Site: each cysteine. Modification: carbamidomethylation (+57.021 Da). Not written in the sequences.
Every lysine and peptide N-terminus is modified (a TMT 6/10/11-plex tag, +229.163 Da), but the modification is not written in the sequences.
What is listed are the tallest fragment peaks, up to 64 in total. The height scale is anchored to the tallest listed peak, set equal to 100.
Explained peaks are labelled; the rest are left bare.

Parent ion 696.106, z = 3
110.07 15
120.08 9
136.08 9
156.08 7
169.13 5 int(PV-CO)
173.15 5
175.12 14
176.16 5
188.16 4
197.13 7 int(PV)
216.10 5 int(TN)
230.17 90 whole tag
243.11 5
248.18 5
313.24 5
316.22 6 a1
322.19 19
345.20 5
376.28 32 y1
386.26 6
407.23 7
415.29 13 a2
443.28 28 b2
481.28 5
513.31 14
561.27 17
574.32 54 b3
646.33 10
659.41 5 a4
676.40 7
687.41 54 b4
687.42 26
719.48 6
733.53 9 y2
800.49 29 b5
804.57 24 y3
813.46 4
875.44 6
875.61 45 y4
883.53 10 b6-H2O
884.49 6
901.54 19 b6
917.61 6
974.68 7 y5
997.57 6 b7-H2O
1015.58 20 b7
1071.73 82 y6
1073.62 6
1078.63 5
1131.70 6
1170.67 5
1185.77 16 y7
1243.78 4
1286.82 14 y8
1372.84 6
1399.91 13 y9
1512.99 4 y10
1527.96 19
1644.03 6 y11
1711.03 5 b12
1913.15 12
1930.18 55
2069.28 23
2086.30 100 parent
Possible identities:
- NVMILTNPVAAKK, 99%
PTMs: only the fixed ones; Source protein: Testin (TES, Q9UGI8); Location: 90-102; Taxon: Homo sapiens; Neutral mass: 2085.296 Da

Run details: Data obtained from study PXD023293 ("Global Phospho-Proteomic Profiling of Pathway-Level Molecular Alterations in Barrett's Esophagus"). Species of origin: Homo sapiens. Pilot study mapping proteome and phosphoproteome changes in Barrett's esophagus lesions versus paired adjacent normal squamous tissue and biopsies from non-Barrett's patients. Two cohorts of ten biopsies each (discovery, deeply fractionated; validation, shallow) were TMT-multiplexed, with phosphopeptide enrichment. Conditions of this sample: material: esophageal biopsy; multiplexed: Barrett's esophagus, paired adjacent normal and non-Barrett's control biopsies. Protease for the digest: trypsin. Recorded on Q Exactive HF-X. Fragments with a clear isotope pattern were recalculated as singly charged ions.